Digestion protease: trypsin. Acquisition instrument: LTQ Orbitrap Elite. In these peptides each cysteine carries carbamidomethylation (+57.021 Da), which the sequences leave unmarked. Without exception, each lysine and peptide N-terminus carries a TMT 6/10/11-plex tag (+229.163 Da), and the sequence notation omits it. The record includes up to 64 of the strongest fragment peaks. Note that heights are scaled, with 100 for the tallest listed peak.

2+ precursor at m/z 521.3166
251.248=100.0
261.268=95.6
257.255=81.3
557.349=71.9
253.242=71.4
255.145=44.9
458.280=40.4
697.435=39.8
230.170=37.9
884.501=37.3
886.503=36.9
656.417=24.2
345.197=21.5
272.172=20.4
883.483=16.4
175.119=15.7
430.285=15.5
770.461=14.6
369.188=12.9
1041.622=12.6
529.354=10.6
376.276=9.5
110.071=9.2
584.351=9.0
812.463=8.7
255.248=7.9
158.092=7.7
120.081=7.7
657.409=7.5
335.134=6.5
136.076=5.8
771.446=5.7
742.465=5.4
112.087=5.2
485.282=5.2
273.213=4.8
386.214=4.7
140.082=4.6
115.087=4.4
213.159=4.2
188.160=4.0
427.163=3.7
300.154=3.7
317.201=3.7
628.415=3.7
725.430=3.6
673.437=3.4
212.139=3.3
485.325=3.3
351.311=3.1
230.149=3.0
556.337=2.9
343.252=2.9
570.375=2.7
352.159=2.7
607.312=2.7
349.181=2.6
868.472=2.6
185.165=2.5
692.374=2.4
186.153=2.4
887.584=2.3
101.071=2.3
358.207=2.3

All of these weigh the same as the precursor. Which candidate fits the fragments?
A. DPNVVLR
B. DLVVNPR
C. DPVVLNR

Option B: DLVVNPR. Matching the b and y ions to the spectrum gives 3 for A, 11 for B and 3 for C.

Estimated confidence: confident
Explained peaks:
  112.087 immonium R-NH3
  158.092 y1-NH3
  175.119 y1
  230.170 whole tag
  255.145 y2-NH3
  272.172 y2
  317.201 a1
  345.197 b1
  369.188 y3-NH3
  386.214 y3
  430.285 a2
  458.280 b2
  485.282 y4
  529.354 a3
  557.349 b3
  584.351 y5
  656.417 b4
  697.435 y6
  742.465 a5
  770.461 b5
  1041.622 p